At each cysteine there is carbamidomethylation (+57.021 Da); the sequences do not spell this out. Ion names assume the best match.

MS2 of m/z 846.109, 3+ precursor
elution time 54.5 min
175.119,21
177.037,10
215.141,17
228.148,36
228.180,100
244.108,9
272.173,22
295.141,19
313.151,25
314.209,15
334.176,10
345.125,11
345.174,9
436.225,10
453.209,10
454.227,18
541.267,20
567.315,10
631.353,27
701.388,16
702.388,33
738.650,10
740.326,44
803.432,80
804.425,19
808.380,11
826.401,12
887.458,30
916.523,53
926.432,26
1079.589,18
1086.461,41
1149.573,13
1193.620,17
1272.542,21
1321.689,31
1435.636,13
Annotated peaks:
ion	m/z
y1	175.12
y5	631.35
y6	702.39
y7	803.43
y8	916.52
y9	1079.59
y10	1193.62
y12	1321.69
y21++	1149.57
b4	454.23
b5	567.32
b8	826.40
b4-H2O	436.23
b8-H2O	808.38
internal LT	215.14
internal PSQ-H2O	295.14
internal PSQ	313.15
internal GLY	334.18
Call: [+27.9949]-IPSQIDSGLYLGANYLTATQNLR, probability 85%
Modified residues: formylation on the N-terminus
Chemical formula: C112H178N30O37
Bonds covered: 12 of 22
Organism: Equus caballus
Neutral mass: 2535.305 Da
Order not fixed by the main ion series: I1-P2, S3-Q4, D6-G8, L9-L11, G12-A13, T19-L22

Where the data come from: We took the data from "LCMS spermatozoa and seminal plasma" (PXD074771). Derived from Equus caballus. Sample details: material: seminal plasma. The digestion used trypsin. The fragmentation method was HCD, and the measurements were made on Q Exactive HF.